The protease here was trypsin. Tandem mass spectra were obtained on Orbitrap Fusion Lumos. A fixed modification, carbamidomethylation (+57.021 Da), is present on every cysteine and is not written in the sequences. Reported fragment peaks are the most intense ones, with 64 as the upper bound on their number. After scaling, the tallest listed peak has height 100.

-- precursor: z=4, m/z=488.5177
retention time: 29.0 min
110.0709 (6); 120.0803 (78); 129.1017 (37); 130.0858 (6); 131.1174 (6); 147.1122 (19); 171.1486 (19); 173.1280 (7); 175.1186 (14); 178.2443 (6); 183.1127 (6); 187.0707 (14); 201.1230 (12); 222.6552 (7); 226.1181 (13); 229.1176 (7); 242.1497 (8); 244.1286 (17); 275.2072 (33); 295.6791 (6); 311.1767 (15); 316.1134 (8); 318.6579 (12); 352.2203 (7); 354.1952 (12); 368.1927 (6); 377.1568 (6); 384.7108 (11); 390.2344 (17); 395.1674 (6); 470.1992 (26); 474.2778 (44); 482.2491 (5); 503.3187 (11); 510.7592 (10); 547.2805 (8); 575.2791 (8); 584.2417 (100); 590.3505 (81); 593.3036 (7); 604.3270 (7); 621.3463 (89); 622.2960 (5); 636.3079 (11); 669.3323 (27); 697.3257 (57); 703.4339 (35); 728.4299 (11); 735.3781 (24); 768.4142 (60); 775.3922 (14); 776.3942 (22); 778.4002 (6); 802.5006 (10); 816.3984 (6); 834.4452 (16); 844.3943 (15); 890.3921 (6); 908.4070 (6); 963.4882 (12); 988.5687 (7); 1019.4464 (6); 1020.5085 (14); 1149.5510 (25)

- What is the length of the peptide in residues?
  17 residues in total.

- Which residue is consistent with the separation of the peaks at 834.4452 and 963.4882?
  Gap of 129.0430 observed, consistent with residue mass 129.0426 for glutamate (E).

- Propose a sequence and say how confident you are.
  #1 IQEHQVVEGEVISIDKK 99%

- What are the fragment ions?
  590.3505: y5
129.1017: y1-H2O
703.4339: y6
275.2072: y2
1149.5510: b10
735.3781: b6
147.1122: y1
390.2344: y3
834.4452: b7
1020.5085: b9
963.4882: b8
318.6579: b5++
503.3187: y4
636.3079: b5
510.7592: b9++
802.5006: y7
575.2791: b10++
316.1134: int(EGE)
242.1497: b2
352.2203: y6++
988.5687: y9
295.6791: y5++
368.1927: b6++
130.0858: y1-NH3
395.1674: int(QEH)
110.0709: imm(H)
377.1568: int(QEH-H2O)
482.2491: b8++